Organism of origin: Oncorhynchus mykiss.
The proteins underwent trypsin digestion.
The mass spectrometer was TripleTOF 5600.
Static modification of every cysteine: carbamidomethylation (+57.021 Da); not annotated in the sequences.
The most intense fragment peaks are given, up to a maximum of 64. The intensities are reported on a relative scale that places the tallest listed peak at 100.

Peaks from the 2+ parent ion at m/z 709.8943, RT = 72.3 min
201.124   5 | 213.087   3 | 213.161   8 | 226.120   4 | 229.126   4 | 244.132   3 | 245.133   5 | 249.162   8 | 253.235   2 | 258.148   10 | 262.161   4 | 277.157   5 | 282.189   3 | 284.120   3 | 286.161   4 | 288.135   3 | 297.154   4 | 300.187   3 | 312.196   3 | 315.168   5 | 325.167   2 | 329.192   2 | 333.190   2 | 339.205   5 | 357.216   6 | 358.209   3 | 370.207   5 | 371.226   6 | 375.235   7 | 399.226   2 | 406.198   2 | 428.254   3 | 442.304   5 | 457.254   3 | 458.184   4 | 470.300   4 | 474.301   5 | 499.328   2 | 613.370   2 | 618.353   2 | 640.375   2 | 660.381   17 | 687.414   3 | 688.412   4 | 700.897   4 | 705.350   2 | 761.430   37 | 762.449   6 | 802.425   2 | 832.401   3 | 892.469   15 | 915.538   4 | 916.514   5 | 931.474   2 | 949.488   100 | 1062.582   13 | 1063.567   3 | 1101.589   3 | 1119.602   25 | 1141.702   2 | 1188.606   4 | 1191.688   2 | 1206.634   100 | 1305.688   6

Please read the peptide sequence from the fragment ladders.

A neutral mass of 1417.774 Da follows from the precursor at m/z 709.8943 with charge 2+.

The y ladder begins at 19.018 (water plus a proton) and is read from the C-terminus:
y ion 375.235: +356.217 = residues left unassigned
y ion 474.301: +99.066 = V
y ion 660.381: +186.080 = W
y ion 761.430: +101.049 = T
y ion 892.469: +131.039 = M
y ion 949.488: +57.019 = G
y ion 1062.582: +113.094 = L/I
y ion 1119.602: +57.020 = G
y ion 1206.634: +87.032 = S
y ion 1305.688: +99.054 = V
Taking the last y ion from MH+ leaves 113.09 = L/I

b ions, from the N-terminus, starting at a proton (1.007):
b2 213.161: +212.154 = a gap consistent with L/I + V
b3 300.187: +87.026 = S
b4 357.216: +57.029 = G
b5 470.300: +113.084 = L/I

These singly charged ions give only part of the sequence: LVSGLGMTWV(356.217 Da). L = Leu or Ile.

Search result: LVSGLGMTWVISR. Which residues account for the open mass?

Gap 356.217 -> ISR (356.217)
Its calculated mass is 1417.775 Da, and the precursor gives 1417.774.

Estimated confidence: 0.99
Fragment matches:
| m/z | ion |
|---|---|
| 201.124 | IS internal |
| 213.161 | b2 |
| 288.135 | TW internal |
| 300.187 | b3 |
| 315.168 | SGLG internal |
| 339.205 | b4-H2O |
| 357.216 | b4 |
| 358.209 | y3-NH3 |
| 375.235 | y3 |
| 442.304 | a5 |
| 470.300 | b5 |
| 474.301 | y4 |
| 660.381 | y5 |
| 700.897 | p-H2O++ |
| 761.430 | y6 |
| 892.469 | y7 |
| 931.474 | y8-H2O |
| 949.488 | y8 |
| 1062.582 | y9 |
| 1101.589 | y10-H2O |
| 1119.602 | y10 |
| 1188.606 | y11-H2O |
| 1206.634 | y11 |
| 1305.688 | y12 |